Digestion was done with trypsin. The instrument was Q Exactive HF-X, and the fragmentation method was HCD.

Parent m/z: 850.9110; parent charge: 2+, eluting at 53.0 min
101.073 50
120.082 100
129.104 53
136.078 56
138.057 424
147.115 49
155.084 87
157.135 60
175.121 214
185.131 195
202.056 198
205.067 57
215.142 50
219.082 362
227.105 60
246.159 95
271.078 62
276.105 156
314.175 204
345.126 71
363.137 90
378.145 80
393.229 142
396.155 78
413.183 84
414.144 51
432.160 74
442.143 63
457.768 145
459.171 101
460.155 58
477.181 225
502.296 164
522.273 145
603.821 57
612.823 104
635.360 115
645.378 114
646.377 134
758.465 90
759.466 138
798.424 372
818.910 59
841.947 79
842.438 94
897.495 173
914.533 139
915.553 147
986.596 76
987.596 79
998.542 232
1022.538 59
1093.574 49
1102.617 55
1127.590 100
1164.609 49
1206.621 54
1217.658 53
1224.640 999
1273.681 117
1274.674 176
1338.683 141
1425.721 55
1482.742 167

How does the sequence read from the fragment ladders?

The uncharged mass of the precursor at m/z 850.9110 (2+) is 1699.807 Da.

The y ions, taken from the C-terminus, build up from water plus a proton (19.018):
y1 175.121: +156.103 = R
y2 246.159: +71.038 = A
y3 393.229: +147.070 = F
y4 522.273: +129.044 = E
y5 635.360: +113.087 = L/I
y6 798.424: +163.064 = Y
y7 897.495: +99.071 = V
y8 998.542: +101.047 = T
y9 1127.590: +129.048 = E
y10 1224.640: +97.050 = P
y11 1338.683: +114.043 = N
y12 1425.721: +87.038 = S
y13 1482.742: +57.021 = G
From: last y ion; to: whole peptide (MH+); difference: 218.07 = a gap that fits A + M(+15.99), or M + S (order open)

b ions, from the N-terminus, starting at a proton (1.007):
b2 219.082: +218.075 = a gap that fits A + M(+15.99), or M + S (order open)
b3 276.105: +57.023 = G
b4 363.137: +87.032 = S
b5 477.181: +114.044 = N

What the steps support is [218.075]GSNPETVYLEFAR; they leave the rest open. Each L may be isoleucine.

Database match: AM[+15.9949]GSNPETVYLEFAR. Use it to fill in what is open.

Gap 218.075 -> AM[+15.9949] (218.073)
Peptide mass: 1699.788 Da (calculated).

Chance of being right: 99%
Explained peaks:
  175.121 y1
  246.159 y2
  393.229 y3
  522.273 y4
  635.360 y5
  798.424 y6
  897.495 y7
  998.542 y8
  1127.590 y9
  1224.640 y10
  612.823 y10++
  1338.683 y11
  1425.721 y12
  1482.742 y13
  219.082 b2
  276.105 b3
  363.137 b4
  477.181 b5
  1206.621 y10-H2O
  603.821 y10-H2O++
  155.084 b2-CH4SO
  345.126 b4-H2O
  413.183 b5-CH4SO
  459.171 b5-H2O
  460.155 b5-NH3
  818.910 prec-CH4SO++
  205.067 int(M[+15.9949]G)
  227.105 int(PE)
  120.082 imm F
  136.078 imm Y